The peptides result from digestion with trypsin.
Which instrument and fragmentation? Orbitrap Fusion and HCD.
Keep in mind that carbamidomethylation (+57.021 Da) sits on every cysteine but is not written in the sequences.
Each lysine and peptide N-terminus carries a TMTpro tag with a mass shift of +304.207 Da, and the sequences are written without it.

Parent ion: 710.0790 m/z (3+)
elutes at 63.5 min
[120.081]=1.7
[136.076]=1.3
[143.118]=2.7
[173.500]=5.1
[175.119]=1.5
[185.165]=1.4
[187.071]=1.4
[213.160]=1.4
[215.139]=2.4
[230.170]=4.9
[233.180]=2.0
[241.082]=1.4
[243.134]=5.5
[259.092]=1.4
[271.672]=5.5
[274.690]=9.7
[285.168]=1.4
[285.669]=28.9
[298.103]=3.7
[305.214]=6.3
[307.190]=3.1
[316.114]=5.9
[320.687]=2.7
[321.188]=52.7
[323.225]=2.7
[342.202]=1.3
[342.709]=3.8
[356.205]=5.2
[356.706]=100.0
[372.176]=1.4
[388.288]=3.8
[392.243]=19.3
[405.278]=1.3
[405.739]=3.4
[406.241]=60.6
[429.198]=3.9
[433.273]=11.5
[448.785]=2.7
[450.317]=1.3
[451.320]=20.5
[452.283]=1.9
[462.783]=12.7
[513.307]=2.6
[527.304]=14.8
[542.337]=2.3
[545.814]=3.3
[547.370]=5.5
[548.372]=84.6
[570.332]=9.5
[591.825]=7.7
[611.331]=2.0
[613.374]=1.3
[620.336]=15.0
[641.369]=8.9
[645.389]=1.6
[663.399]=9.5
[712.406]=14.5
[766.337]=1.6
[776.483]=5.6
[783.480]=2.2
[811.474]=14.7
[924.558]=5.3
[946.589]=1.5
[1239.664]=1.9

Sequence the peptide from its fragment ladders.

Precursor neutral mass is 2127.215 Da (m/z 710.0790, charge state 3+).

In the y series, reading runs from the C-terminus and begins at water plus a proton (19.018):
y1 451.320: +432.302 = K(+304.21)
y2 548.372: +97.052 = P
y3 663.399: +115.027 = D
y4 776.483: +113.084 = L/I
y6 946.589: +170.106 = a gap, perhaps A + V, or G + L/I
The last y ion falls 1181.63 short of MH+, which corresponds to a stretch that the mass alone does not identify

The b series is read from the N-terminus and starts from a proton (1.007):
b1 433.273: +432.266 = Q with the terminal +304.21
b2 570.332: +137.059 = H
b3 641.369: +71.037 = A
b4 712.406: +71.037 = A
b5 811.474: +99.068 = V
b6 924.558: +113.084 = L/I
b? 1239.664: +315.106 = a gap, perhaps E + W

b 924.558 plus y 946.589 differs from the neutral mass plus two protons by 258.08 = a gap consistent with E + E
b 1239.664 plus y 946.589 differs from the neutral mass plus two protons by 57.02 = G
b 1239.664 plus y 776.483 differs from the neutral mass plus two protons by 113.08 = L/I

These steps get as far as QHAAVL(258.08 Da)GLLDPK, leaving the gaps open. I and L are not distinguished.

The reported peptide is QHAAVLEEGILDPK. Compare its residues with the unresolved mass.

Gap 258.08 -> EE (258.085)
The whole peptide comes to 2127.218 Da, against 2127.215 measured.

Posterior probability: 0.99
Matched peaks: 451.320: y1+, 548.372: y2+, 274.690: y2++, 663.399: y3+, 776.483: y4+, 946.589: y6+, 433.273: b1+, 570.332: b2+, 285.669: b2++, 641.369: b3+, 321.188: b3++, 712.406: b4+, 356.706: b4++, 811.474: b5+, 406.241: b5++, 924.558: b6+, 462.783: b6++, 527.304: b7++, 591.825: b8++, 1239.664: b9+, 620.336: b9++, 645.389: y3-H2O+, 611.331: b9-H2O++, 405.278: a1+, 542.337: a2+, 613.374: a3+, 783.480: a5+, 185.165: int(VL-CO), 187.071: int(EG), 213.160: int(VL), 215.139: int(LE-CO), 241.082: int(EE-H2O), 243.134: int(LE), 259.092: int(EE), 298.103: int(EEG-H2O), 316.114: int(EEG), 342.202: int(VLE), 372.176: int(LEE), 429.198: int(LEEG), 305.214: cleaved tag